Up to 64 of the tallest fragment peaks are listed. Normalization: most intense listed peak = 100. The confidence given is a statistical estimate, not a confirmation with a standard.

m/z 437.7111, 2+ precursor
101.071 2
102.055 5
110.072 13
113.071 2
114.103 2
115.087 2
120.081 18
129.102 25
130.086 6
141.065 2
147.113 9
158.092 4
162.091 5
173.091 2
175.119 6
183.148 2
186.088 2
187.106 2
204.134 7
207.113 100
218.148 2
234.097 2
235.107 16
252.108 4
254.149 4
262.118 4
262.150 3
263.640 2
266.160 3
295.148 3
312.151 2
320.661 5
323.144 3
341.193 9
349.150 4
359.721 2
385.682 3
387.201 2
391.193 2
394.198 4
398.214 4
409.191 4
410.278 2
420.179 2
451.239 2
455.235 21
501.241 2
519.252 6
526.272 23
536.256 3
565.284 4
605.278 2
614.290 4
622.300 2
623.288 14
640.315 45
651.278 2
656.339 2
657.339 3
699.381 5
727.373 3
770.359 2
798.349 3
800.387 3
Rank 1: SFNAGGH[Carbamidomethyl]K
Probability correct: 75%
Annotated peaks:
101.071 2 unknown
102.055 5 unknown
110.072 13 immonium H
113.071 2 unknown
114.103 2 unknown
115.087 2 unknown
120.081 18 immonium F
129.102 25 y1-H2O
130.086 6 y1-NH3
141.065 2 unknown
147.113 9 y1
158.092 4 int. NA-CO
162.091 5 unknown
173.091 2 unknown
175.119 6 unknown
183.148 2 unknown
186.088 2 int. NA
187.106 2 unknown
204.134 7 unknown
207.113 100 a2
218.148 2 unknown
234.097 2 unknown
235.107 16 b2
252.108 4 int. GH[Carbamidomethyl]
254.149 4 unknown
262.118 4 int. FN
262.150 3 unknown
263.640 2 y5++
266.160 3 unknown
295.148 3 unknown
312.151 2 y6-NH3++
320.661 5 y6++
323.144 3 unknown
341.193 9 y2
349.150 4 b3
359.721 2 unknown
385.682 3 y7-NH3++
387.201 2 unknown
391.193 2 unknown
394.198 4 y7++
398.214 4 y3
409.191 4 unknown
410.278 2 unknown
420.179 2 unknown
451.239 2 unknown
455.235 21 y4
501.241 2 unknown
519.252 6 unknown
526.272 23 y5
536.256 3 unknown
565.284 4 unknown
605.278 2 unknown
614.290 4 unknown
622.300 2 unknown
623.288 14 y6-NH3
640.315 45 y6
651.278 2 unknown
656.339 2 unknown
657.339 3 unknown
699.381 5 unknown
727.373 3 unknown
770.359 2 y7-NH3
798.349 3 unknown
800.387 3 unknown

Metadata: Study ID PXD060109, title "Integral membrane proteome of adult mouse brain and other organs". Sample from Mus musculus. Sample conditions: genotype: wild type; material: bladder; extract: integral membrane fraction (carbonate-extracted); time: adult. Protease for the digest: trypsin.